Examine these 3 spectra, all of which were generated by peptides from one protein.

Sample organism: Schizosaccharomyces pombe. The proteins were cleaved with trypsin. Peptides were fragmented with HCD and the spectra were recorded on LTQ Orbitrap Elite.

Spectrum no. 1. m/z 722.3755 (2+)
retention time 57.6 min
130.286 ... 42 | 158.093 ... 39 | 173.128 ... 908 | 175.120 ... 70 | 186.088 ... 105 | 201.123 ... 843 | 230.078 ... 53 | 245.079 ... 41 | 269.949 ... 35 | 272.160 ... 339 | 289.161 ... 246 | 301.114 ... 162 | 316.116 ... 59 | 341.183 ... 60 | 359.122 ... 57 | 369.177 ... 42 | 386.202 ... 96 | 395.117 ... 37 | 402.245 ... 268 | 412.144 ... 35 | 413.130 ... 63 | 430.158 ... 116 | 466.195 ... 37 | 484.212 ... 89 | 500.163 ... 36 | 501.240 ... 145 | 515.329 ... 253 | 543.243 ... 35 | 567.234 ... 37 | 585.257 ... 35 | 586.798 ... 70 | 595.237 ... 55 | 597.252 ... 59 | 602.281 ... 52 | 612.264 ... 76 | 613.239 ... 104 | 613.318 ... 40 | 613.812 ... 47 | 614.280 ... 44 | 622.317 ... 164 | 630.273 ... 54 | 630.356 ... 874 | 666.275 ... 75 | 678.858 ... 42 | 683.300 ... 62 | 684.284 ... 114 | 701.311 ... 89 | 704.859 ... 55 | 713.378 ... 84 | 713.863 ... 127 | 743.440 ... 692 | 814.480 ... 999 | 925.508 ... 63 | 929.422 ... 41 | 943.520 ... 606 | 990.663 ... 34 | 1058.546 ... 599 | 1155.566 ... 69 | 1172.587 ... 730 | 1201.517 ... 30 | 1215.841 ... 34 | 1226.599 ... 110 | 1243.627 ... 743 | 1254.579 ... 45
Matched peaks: 175.120 y1 +R | 289.161 y2 +N | 402.245 y3 +L | 515.329 y4 +L | 630.356 y5 +D | 743.440 y6 +I | 814.480 y7 +A | 943.520 y8 +E | 1058.546 y9 +D | 1172.587 y10 +N | 586.798 y10++ | 1243.627 y11 +A | 622.317 y11++ | 678.858 y12++ +L | 201.123 b2 +SL | 272.160 b3 +A | 386.202 b4 +N | 630.273 b6 +DE | 701.311 b7 +A | 929.422 b9 +ID | 158.093 y1-NH3 | 925.508 y8-H2O | 1155.566 y10-NH3 | 1226.599 y11-NH3 | 369.177 b4-NH3 | 612.264 b6-H2O | 613.239 b6-NH3 | 683.300 b7-H2O | 684.284 b7-NH3 | 173.128 a2 | 602.281 a6 | 713.863 prec-NH3++ | 186.088 int AN | 230.078 int ND | 245.079 int DE | 301.114 int AND | 316.116 int DEA | 359.122 int NDE | 430.158 int ANDE
Top candidate: SLANDEAIDLLNR
Confidence: very strong, 99%

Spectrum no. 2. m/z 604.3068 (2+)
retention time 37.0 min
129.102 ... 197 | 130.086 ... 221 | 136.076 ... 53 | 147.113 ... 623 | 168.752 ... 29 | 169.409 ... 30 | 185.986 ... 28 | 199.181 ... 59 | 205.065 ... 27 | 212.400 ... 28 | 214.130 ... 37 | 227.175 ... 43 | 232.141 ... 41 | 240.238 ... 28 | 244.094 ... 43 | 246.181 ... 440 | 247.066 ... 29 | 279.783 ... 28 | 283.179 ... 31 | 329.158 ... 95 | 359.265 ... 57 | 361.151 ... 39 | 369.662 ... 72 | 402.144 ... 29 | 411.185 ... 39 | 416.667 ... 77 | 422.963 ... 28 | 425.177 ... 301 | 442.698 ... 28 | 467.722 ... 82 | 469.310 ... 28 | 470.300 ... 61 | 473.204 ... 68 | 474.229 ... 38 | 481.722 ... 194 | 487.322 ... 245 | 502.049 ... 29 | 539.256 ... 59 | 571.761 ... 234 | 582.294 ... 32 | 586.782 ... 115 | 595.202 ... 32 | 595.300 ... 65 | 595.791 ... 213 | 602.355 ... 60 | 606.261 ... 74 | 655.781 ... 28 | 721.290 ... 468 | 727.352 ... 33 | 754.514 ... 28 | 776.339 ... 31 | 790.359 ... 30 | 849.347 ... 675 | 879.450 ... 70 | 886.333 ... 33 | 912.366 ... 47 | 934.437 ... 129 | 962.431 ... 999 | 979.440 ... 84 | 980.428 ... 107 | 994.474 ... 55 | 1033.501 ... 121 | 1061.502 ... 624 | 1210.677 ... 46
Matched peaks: 147.113 y1 +K | 246.181 y2 +V | 359.265 y3 +L | 487.322 y4 +Q | 602.355 y5 +D | 879.450 y7 +NY | 994.474 y8 +D | 214.130 b2 +GR | 329.158 b3 +D | 606.261 b5 +NY | 721.290 b6 +D | 361.151 b6++ | 849.347 b7 +Q | 425.177 b7++ | 962.431 b8 +L | 481.722 b8++ | 1061.502 b9 +V | 129.102 y1-H2O | 130.086 y1-NH3 | 469.310 y4-H2O | 470.300 y4-NH3 | 416.667 b7-NH3++ | 473.204 b8-NH3++ | 934.437 a8 | 1033.501 a9 | 595.300 prec-H2O++ | 595.791 prec-NH3++ | 244.094 int DQ | 136.076 Y immonium
Top candidate: GRDNYDQLVK
Confidence: very strong, 99%

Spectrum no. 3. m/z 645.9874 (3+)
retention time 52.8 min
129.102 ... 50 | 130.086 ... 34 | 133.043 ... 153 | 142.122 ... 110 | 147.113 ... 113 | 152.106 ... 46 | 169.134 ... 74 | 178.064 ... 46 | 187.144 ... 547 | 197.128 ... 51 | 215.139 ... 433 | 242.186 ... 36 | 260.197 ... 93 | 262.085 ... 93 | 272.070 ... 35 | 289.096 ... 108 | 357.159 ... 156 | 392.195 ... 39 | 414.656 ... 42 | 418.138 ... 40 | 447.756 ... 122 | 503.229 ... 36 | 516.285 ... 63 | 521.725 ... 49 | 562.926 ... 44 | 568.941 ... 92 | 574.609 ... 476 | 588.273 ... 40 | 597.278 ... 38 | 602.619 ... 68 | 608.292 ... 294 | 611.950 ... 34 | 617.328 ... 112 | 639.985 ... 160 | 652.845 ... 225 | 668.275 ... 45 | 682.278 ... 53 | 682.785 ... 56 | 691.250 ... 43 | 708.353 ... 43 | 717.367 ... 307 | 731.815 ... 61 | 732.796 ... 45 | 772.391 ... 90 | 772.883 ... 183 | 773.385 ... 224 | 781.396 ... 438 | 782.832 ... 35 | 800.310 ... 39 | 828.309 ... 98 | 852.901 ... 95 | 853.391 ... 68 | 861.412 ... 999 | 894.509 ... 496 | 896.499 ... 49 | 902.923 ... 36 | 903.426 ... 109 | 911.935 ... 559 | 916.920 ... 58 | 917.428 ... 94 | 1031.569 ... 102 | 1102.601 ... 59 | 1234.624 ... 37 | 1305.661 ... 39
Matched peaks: 147.113 y1 +K | 260.197 y2 +L | 894.509 y7 | 447.756 y7++ | 1031.569 y8 +H | 516.285 y8++ | 1102.601 y9 +A | 617.328 y10++ +M | 652.845 y11++ +A | 717.367 y12++ +E | 781.396 y13++ +Q | 861.412 y14++ +C[+57.0215] | 574.609 y14+++ | 911.935 y15++ +T | 608.292 y15+++ | 215.139 b2 +LT | 503.229 b4 +C[+57.0215]Q | 521.725 b9++ | 129.102 y1-H2O | 130.086 y1-NH3 | 242.186 y2-H2O | 772.391 y13-H2O++ | 772.883 y13-NH3++ | 852.901 y14-NH3++ | 902.923 y15-H2O++ | 903.426 y15-NH3++ | 197.128 b2-H2O | 357.159 b3-H2O | 187.144 a2 | 639.985 prec-H2O+++ | 262.085 int TC[+57.0215] | 289.096 int C[+57.0215]Q | 418.138 int C[+57.0215]QE | 133.043 C(cam) immonium | 773.385 y13-NH3++ isotope
Top candidate: LTC[+57.0215]QEAMAHPYFQVLK
Confidence: very strong, 99%

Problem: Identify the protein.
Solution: Casein kinase II subunit alpha (cka1, P40231).

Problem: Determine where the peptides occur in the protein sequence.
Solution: GRDNYDQLVK (239-248), SLANDEAIDLLNR (295-307), LTCQEAMAHPYFQVLK (317-332).

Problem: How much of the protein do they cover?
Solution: Coverage by residue: 39 of 332 (12%).